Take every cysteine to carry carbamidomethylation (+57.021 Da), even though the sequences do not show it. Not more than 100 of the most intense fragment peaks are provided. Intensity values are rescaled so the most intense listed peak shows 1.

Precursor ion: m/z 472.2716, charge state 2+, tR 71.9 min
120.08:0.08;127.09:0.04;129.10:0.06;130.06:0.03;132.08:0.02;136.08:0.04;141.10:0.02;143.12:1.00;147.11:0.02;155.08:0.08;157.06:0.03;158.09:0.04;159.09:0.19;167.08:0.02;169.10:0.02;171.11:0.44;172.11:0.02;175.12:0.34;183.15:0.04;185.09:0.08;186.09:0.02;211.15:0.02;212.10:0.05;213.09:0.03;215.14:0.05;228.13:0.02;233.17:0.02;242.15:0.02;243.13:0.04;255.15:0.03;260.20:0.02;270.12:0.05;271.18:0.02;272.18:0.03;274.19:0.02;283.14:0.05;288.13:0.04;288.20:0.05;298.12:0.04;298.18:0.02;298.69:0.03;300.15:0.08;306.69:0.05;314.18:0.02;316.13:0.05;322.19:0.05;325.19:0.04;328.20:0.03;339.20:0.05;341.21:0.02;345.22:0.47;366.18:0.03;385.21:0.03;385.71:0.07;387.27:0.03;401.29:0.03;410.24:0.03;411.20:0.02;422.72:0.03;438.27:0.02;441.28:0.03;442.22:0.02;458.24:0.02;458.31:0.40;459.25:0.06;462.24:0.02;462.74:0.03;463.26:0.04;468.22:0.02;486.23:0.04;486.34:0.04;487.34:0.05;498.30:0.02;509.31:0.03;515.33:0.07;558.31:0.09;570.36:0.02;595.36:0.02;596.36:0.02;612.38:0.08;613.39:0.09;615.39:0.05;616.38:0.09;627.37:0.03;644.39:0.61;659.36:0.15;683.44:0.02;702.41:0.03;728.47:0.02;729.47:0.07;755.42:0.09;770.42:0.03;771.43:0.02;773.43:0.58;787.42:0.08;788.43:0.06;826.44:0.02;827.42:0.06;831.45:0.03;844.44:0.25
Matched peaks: 143.12 [a2] | 158.09 [y1-17] | 159.09 [W immonium] | 171.11 [b2] | 175.12 [y1] | 215.14 [internal LE-28] | 243.13 [internal LE] | 271.18 [y2-17] | 288.13 [internal EW-28] | 288.20 [y2] | 298.12 [internal EW-18] | 300.15 [b3] | 314.18 [y5-17^2] | 316.13 [internal EW] | 328.20 [y3-17] | 345.22 [y3] | 441.28 [y4-17] | 458.24 [a4] | 458.31 [y4] | 463.26 [prec-18^2] | 468.22 [b4-18] | 486.23 [b4] | 627.37 [y5-17] | 644.39 [y5] | 755.42 [y6-18] | 773.43 [y6]
Putative peptide: GLEWIGIR 0.99
PTMs: none; Calculated monoisotopic mass: 942.5287 Da; Residues the ladder does not order: G1-L2

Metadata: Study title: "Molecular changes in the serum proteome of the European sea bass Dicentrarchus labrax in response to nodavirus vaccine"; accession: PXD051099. Material from Dicentrarchus labrax was analysed. Recorded for this sample: material: blood serum. Proteins were digested with trypsin. The mass spectrometer was Orbitrap Exploris 480.